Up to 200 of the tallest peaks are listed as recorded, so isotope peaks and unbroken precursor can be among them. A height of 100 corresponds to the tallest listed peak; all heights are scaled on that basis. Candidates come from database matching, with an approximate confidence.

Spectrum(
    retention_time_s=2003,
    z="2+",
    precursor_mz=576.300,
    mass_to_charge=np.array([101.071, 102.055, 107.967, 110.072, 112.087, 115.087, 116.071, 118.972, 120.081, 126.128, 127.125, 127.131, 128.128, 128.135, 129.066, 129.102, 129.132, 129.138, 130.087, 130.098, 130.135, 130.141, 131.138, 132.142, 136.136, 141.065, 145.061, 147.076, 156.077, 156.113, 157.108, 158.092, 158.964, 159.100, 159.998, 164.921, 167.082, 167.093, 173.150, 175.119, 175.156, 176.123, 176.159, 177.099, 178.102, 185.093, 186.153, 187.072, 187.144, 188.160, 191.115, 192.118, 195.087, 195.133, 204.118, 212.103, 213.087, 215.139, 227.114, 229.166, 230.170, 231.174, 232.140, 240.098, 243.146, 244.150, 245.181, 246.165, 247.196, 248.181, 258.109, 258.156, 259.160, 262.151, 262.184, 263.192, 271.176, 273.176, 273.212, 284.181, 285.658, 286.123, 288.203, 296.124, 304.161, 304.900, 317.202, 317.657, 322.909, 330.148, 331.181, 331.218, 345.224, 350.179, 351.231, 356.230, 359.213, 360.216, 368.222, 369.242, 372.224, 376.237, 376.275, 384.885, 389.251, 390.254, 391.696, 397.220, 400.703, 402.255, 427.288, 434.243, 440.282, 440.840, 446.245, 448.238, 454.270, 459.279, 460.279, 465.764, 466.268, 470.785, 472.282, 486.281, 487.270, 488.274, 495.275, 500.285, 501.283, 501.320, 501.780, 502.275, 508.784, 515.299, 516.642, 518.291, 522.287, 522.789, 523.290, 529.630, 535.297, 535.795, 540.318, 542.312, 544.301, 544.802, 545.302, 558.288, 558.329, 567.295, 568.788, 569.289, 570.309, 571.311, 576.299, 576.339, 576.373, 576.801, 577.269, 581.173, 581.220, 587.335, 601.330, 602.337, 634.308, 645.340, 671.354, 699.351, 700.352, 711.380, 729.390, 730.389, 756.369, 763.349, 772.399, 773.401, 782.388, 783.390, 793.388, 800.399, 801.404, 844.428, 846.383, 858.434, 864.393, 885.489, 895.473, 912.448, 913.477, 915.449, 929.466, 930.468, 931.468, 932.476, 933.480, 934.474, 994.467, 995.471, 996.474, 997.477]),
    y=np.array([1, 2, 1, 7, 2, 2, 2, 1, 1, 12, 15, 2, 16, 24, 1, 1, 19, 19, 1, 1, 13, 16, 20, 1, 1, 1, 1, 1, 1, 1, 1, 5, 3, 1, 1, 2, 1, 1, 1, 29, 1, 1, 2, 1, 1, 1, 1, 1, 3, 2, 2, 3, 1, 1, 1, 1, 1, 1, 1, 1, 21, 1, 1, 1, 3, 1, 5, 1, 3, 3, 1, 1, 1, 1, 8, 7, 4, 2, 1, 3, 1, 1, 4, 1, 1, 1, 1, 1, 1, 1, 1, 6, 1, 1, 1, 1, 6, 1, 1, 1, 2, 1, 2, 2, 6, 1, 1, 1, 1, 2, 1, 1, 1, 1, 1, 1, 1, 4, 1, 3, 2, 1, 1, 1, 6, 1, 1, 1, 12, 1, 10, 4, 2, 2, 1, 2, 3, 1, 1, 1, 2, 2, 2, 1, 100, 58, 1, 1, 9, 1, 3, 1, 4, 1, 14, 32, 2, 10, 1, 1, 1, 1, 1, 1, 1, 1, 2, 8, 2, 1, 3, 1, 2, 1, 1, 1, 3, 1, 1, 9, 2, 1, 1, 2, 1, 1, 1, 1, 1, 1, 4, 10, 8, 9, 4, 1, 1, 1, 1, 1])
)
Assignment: [+229.1629]-EQM[+15.9949]ETIR (confidence 99%)
Modifications: a TMT 6/10/11-plex tag on the N-terminus and oxidation on M3; Intensity explained: 64%; Cleavages seen: 6 of 6; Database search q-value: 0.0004; Species: Mus musculus; Residues whose order the peaks leave open: none
Ions assigned: 175.119 y1; 288.203 y2; 389.251 y3; 518.291 y4; 793.388 y6; 359.213 b1; 487.270 b2; 634.308 b3; 763.349 b4; 864.393 b5; 157.108 y1-18; 158.092 y1-17; 271.176 y2-17; 372.224 y3-17; 500.285 y4-18; 601.330 y5-64; 729.390 y6-64; 570.309 b3-64; 699.351 b4-64; 800.399 b5-64; 846.383 b5-18; 913.477 b6-64; 331.218 a1; 459.279 a2; 544.301 precursor-64^2+; 567.295 precursor-18^2+; 576.299 precursor^2+; 101.071 Imm-Q; 102.055 Imm-E; 112.087 Imm-R-17; 230.170 intact tag; 126.128 reporter; 127.125 reporter; 127.131 reporter; 128.128 reporter; 128.135 reporter; 129.132 reporter; 129.138 reporter; 130.135 reporter; 130.141 reporter; 131.138 reporter; 132.142 reporter iso1; 176.123 y1 iso1; 231.174 intact tag iso1; 360.216 b1 iso1; 390.254 y3 iso1; 460.279 a2 iso1; 488.274 b2 iso1; 544.802 precursor-64^2+ iso1; 545.302 precursor-64^2+ iso2; 571.311 b3-64 iso1; 576.801 precursor^2+ iso1; 602.337 y5-64 iso1; 700.352 b4-64 iso1; 730.389 y6-64 iso1; 801.404 b5-64 iso1

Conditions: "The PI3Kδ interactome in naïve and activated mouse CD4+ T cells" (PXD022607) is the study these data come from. Sampled organism(s): Mus musculus. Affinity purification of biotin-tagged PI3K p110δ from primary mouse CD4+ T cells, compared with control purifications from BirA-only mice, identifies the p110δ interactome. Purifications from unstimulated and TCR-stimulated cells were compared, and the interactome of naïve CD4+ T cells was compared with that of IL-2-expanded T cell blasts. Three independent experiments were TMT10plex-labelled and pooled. Experimental condition: material: CD4+ T cell blasts; extract: streptavidin affinity purification; mixed: p110δ-AviTag vs control pull-down, unstimulated vs TCR-stimulated. Digestion protease: trypsin. The spectra come from Q Exactive Plus, and fragmentation was by HCD.